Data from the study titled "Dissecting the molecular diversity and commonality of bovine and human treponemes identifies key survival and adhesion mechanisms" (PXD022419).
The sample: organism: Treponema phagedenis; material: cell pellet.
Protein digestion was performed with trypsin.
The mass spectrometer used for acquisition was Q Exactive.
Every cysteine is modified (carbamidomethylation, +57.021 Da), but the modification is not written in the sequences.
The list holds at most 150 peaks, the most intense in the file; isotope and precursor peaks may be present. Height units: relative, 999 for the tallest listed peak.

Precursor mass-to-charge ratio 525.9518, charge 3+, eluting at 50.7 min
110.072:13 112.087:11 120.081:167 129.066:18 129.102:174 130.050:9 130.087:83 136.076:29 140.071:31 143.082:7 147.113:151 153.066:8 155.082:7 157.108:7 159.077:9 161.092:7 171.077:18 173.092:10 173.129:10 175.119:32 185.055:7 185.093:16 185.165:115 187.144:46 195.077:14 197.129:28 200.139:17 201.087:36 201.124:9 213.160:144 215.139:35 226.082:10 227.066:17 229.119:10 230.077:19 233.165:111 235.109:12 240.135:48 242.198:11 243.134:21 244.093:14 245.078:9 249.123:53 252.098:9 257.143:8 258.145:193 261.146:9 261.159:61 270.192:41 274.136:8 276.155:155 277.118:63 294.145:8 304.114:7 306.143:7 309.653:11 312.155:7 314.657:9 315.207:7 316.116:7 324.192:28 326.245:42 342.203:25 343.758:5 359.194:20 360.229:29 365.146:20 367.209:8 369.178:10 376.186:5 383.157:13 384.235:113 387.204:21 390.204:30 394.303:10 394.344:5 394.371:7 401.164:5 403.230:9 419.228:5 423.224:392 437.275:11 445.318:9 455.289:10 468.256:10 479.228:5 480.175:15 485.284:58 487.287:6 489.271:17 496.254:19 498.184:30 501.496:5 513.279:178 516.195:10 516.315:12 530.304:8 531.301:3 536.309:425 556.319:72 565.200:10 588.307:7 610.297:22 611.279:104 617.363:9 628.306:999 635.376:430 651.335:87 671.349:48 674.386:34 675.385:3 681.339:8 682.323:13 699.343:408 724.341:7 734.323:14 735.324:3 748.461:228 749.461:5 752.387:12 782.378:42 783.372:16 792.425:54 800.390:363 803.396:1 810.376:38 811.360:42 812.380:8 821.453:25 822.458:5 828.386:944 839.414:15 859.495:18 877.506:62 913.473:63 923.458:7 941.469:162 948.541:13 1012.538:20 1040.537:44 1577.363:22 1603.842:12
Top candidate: RLNEDAEIVLFEK - 99%
Formula: C70H114N18O23; Precursor mass error: +2.0 ppm; Cleavages seen: 11 of 12; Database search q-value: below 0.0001; Protein: Pyridine nucleotide-disulfide oxidoreductase (FUT82_17000, A0A0B7GSM5); Position in protein: 21-33; Order taken from the database: R1-L2
Peak assignments:
628.306  b(5)+
828.386  b(7)+
635.376  y(5)+
536.309  y(4)+
699.343  b(6)+
423.224  y(3)+
800.390  a(7)+
748.461  y(6)+
258.145  y(2)-H2O+
513.279  b(4)+
129.102  y(1)-H2O+
120.081  imm(F)
941.469  b(8)+
276.155  y(2)+
147.113  y(1)+
213.160  internal IV
185.165  internal IV-CO
384.235  b(3)+
233.165  internal LF-CO
611.279  b(5)-NH3+
130.087  y(1)-NH3+
277.118  internal FE
913.473  a(8)+
877.506  y(7)+
261.159  internal LF
485.284  a(4)+
249.123  internal FE-CO
671.349  a(6)+
1040.537  b(9)+
326.245  internal IVL
811.360  b(7)-NH3+
270.192  b(2)+
810.376  b(7)-H2O+
201.087  internal AE
215.139  internal EI-CO
390.204  internal LFE
360.229  internal VLF
324.192  internal EIV-H2O
342.203  internal EIV
610.297  b(5)-H2O+
243.134  internal EI
1012.538  a(9)+
496.254  b(4)-NH3+
859.495  y(7)-H2O+
489.271  internal VLFE
227.066  internal ED-H2O
244.093  internal NE
948.541  y(8)+
242.198  a(2)+
112.087  imm(R-NH3)
455.289  internal EIVL
226.082  internal NE-H2O
173.092  internal AE-CO
617.363  y(5)-H2O+
245.078  internal ED
314.657  b(5)++
257.143  b(4)++
367.209  b(3)-NH3+
923.458  b(8)-H2O+
306.143  b(5)-NH3++
316.116  internal EDA
749.461  y(6)+ isotope
Probably co-isolated: DNFGTLIDR (2+), giving y(1)+ 175.119, b(2)+ 230.077, y(3)+ 403.230, y(4)+ 516.315, y(6)+ 674.386, y(7)+ 821.453